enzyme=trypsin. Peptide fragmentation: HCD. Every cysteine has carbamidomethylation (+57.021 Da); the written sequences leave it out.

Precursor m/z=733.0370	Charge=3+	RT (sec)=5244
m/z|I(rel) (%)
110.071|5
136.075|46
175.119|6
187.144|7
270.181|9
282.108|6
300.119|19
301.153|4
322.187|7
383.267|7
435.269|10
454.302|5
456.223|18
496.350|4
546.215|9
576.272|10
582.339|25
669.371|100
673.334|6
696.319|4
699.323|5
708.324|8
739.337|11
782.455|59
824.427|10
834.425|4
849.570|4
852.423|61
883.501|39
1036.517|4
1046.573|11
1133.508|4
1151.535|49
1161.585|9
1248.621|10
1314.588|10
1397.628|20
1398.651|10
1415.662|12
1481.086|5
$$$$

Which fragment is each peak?
110.07,imm H
136.08,imm Y
175.12,y1
282.11,int PSD-H2O
300.12,int PSD
301.15,b2-H2O
322.19,y2
435.27,y3
456.22,b3
576.27,b10(2+)
582.34,y4
669.37,y5
673.33,y11(2+)
699.32,b12-H2O(2+)
708.32,b12(2+)
739.34,b6
782.46,y6
824.43,a7
834.43,b7-H2O
852.42,b7
883.50,y7
1036.52,b9
1046.57,y8
1151.54,b10
1161.59,y9
1248.62,y10
1314.59,b11
1397.63,b12-H2O
1415.66,b12

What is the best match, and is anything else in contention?
[+42.0106]-YLHPEGLPSDYTISFLFR (very high)

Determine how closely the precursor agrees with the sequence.
Calculated m/z 733.0370 implies an error of 0.0 ppm.

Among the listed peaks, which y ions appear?
y1, y2, y3, y4, y5, y6, y7, y8, y9, y10 and y11.

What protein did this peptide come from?
Collagen alpha-1(XIV) chain (COL14A1, Q05707), residues 1276 to 1293.

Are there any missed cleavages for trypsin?
None present.